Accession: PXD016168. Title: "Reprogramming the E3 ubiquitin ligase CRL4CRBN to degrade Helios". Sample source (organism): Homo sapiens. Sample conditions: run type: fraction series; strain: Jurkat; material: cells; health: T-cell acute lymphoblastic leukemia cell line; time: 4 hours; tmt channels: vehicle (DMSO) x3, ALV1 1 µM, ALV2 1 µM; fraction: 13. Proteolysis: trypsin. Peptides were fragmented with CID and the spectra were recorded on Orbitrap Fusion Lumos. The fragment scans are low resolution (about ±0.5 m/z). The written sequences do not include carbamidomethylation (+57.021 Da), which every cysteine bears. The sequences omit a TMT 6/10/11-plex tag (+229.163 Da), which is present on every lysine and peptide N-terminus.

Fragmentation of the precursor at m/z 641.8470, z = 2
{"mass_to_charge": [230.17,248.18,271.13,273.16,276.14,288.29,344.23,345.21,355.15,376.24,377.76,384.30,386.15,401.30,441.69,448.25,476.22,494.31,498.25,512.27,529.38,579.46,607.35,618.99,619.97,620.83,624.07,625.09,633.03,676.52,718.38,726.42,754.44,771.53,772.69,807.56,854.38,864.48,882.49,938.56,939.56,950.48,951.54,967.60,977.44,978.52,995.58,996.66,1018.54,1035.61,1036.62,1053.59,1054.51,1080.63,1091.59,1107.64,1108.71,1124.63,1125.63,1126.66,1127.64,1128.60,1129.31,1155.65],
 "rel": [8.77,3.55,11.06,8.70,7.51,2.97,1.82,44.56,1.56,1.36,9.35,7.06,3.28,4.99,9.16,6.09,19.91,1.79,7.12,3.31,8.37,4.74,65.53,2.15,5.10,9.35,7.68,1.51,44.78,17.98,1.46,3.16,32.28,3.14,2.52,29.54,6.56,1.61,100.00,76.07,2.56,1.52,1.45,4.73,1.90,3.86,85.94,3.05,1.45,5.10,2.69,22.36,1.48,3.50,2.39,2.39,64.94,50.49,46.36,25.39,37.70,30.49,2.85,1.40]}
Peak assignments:
y2	288.29
y3	401.30
y4	529.38
y5	676.52
y6	807.56
y7	938.56
b1	345.21
b2	476.22
b3	607.35
b4	754.44
b5	882.49
b6	995.58
b7	1108.71
y3-NH3	384.30
b5-H2O	864.48
b6-NH3	978.52
b7-NH3	1091.59
a2	448.25
a3	579.46
a4	726.42
a6	967.60
a7	1080.63
prec-H2O^2+	633.03
y7 13C	939.56
b6 13C	996.66
Ranked matches:
#1 DMMFQLLR | 99%
Chemical formula: C54[13C]4H96N13[15N]O14S2 | Explained intensity: 64% | Bonds covered: 7 of 7 | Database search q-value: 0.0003 | Taxon: Homo sapiens | Neutral mass: 1281.679 Da | Residues the ladder does not order: none